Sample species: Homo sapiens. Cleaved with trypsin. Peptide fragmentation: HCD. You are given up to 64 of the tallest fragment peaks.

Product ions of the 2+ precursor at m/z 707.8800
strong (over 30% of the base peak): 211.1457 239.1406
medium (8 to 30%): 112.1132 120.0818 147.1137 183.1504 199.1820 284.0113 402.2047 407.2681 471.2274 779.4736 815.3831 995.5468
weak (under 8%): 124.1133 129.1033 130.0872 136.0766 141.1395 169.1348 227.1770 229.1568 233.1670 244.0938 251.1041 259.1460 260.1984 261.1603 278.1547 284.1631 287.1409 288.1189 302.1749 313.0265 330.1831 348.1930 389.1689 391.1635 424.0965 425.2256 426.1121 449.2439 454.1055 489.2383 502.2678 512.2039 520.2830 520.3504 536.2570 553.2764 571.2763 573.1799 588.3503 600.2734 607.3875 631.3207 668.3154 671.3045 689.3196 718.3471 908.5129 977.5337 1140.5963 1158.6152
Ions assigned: y_1+ (147.1137), y_2+ (260.1984), y_3+ (407.2681), y_4+ (520.3504), y_5+ (607.3875), y_7+ (779.4736), y_8+ (908.5129), y_9+ (995.5468), y_10+ (1158.6152), y_1-H2O+ (129.1033), y_1-NH3+ (130.0872), y_9-H2O+ (977.5337), y_10-H2O+ (1140.5963), b_2-H2O+ (239.1406), b_3-H2O+ (402.2047), b_4-H2O+ (489.2383), b_6-H2O+ (689.3196), a_2+ (229.1568), internal TSL-H2O (284.1631), internal SEA (288.1189), internal TSL (302.1749), internal SLF-H2O (330.1831), internal SLF (348.1930), internal SEAT (389.1689), internal TSLF (449.2439), Imm-F (120.0818), Imm-Y (136.0766)
Suggested sequence: [+42.0106]-TLYSEATSLFIK
Confidence in the match: confident
Modified residues: acetylation on the N-terminus; Molecular formula: C66H103N13O21; Precursor error: +4.4 ppm; Share of listed intensity explained: 43%; Bond coverage: 9 of 11; Protein: Acyl-coenzyme A thioesterase THEM4 (THEM4, Q5T1C6); Order taken from the database: T1-L2, A6-T7